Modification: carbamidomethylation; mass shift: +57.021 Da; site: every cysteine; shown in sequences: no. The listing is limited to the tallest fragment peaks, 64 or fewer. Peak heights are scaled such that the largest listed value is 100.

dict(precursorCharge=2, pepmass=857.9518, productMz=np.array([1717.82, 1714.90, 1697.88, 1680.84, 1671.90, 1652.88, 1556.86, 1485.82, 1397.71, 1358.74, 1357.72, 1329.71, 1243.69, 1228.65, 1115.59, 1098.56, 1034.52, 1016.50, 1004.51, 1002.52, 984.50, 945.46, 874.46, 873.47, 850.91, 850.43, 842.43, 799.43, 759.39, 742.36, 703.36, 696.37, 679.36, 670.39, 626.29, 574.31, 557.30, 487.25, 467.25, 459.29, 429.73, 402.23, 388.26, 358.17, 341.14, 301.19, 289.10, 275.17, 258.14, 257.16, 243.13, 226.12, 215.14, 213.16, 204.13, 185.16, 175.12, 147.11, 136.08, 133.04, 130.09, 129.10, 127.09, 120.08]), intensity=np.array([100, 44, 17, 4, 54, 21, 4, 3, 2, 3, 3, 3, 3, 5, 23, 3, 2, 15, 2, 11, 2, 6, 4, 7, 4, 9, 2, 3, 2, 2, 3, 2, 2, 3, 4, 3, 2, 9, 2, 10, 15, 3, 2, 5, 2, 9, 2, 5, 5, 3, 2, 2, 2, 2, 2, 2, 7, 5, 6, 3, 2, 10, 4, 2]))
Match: [+43.0058]-DAKNKLEGLEDALQK
Estimated confidence: moderate, 80%
Competing matches: DAK[+43.0058]NKLEGLEDALQK [very low, 5%]; something else [very low, 15%]
The site of the modification is ambiguous.
Neutral mass: 1713.889 Da
Fragment ions, taking the likeliest candidate:
- 1714.90: parent
- 1115.59: y10
- 1002.52: y9
- 459.29: y4
- 129.10: y1-18
- 873.47: y8
- 275.17: y2
- 258.14: y2-17
- 358.17: b3
- 147.11: y1
- 1556.86: y14
- 574.31: y5
- 703.36: y6
- 1357.72: y12
- 1485.82: y13
- 257.16: y2-18
- 799.43: y7-17
- 1243.69: y11
- 1098.56: y10-17
- 388.26: y3
- 130.09: y1-17
- 679.36: y12^2
- 984.50: y9-18
- 696.37: b6-17
- 341.14: b3-17
- 842.43: b7
- 557.30: y5-17

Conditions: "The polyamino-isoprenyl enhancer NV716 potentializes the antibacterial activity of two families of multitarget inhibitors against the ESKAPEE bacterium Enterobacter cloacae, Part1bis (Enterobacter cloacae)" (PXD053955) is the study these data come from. Species sampled: Enterobacter cloacae. Experimental condition: strain: ATCC 23355; material: cell lysate; extract: streptavidin enrichment of click-labelled proteins. Proteolytic enzyme: trypsin. Spectra from Q Exactive Plus. Fragment peaks have been charge-reduced to 1+ wherever their charge could be determined.